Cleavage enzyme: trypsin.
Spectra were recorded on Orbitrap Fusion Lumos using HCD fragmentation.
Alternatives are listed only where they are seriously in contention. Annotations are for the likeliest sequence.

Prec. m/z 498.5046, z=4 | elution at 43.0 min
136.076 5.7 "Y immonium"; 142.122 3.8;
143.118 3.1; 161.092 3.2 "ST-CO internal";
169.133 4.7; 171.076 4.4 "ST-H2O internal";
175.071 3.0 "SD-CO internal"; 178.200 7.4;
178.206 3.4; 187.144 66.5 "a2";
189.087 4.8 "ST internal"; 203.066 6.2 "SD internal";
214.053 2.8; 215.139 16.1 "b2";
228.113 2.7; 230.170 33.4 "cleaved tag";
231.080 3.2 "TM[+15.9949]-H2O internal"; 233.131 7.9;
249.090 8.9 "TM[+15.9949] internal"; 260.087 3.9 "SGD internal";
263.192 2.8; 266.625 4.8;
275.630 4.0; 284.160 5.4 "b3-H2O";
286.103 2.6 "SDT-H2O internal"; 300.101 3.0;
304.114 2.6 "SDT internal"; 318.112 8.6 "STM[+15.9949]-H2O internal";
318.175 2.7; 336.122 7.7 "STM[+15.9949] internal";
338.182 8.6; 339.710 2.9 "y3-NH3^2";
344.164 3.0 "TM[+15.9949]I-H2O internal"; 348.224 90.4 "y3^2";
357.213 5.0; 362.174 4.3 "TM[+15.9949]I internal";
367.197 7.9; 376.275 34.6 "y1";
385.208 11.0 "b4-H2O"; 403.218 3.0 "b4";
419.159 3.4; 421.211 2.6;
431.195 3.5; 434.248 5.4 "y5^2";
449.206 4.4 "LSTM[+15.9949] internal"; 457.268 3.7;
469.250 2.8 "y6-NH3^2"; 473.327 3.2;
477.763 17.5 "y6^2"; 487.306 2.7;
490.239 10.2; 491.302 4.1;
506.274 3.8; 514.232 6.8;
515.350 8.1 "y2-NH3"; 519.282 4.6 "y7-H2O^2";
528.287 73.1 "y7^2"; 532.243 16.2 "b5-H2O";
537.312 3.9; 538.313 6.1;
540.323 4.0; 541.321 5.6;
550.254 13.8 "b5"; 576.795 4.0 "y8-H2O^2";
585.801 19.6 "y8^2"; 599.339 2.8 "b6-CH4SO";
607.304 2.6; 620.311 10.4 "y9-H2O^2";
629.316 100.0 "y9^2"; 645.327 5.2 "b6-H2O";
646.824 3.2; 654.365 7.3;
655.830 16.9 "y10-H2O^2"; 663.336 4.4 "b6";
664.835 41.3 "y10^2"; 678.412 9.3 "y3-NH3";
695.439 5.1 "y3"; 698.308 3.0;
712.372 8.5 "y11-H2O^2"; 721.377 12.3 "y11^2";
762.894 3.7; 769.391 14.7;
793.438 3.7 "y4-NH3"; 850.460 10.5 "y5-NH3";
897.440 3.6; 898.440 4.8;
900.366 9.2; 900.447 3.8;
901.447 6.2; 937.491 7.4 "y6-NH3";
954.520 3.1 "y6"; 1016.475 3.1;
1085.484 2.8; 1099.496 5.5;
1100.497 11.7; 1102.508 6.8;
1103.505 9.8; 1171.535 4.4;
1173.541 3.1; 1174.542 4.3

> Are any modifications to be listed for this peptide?
Yes. What should be reported: oxidation on M5 and a TMT 6/10/11-plex tag on K16.

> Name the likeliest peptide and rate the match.
TLSTM[+15.9949]IASDTSGDYRK[+229.1629] [very strong]

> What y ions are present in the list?
y1, y3, y5, y6, y7, y8, y9, y10 and y11.